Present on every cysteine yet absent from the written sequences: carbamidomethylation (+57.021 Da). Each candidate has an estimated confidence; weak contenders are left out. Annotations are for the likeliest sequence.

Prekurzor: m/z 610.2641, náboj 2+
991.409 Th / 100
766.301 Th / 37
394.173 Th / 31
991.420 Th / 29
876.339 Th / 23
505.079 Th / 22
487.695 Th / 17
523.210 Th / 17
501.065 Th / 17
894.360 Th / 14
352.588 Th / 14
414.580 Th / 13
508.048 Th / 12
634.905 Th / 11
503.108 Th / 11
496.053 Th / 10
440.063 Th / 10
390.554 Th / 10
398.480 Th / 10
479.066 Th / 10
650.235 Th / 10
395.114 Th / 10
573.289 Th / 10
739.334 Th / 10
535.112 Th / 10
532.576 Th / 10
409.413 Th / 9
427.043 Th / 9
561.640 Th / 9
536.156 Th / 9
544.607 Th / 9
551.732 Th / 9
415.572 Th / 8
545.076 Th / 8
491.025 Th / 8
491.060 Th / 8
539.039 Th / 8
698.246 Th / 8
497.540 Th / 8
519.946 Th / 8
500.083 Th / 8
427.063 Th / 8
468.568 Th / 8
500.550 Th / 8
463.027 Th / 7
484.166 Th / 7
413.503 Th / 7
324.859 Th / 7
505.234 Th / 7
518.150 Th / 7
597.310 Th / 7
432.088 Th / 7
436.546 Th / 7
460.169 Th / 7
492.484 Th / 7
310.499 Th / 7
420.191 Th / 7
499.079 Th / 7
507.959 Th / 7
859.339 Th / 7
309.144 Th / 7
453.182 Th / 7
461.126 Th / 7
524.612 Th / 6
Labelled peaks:
394.173	y3 +SCK
523.210	y4 +E
766.301	y6 +NE
894.360	y7 +Q
991.420	y8 +P
876.339	y7-H2O
487.695	y8-NH3^2
460.169	int. NEES
Peptide call: EVPQNEESCK
Chance of being right: 99%
Other possibilities: none in contention
Mass error: -4.1 ppm | Bond coverage: 5 of 9 | Protein match: Antihemorrhagic factor cHLP-B (ahsg1, A0A6P6J1V4) | Observed mass: 1218.514 Da

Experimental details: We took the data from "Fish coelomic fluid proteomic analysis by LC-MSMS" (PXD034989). Proteins were cut into peptides with trypsin. MS/MS acquired on timsTOF Pro.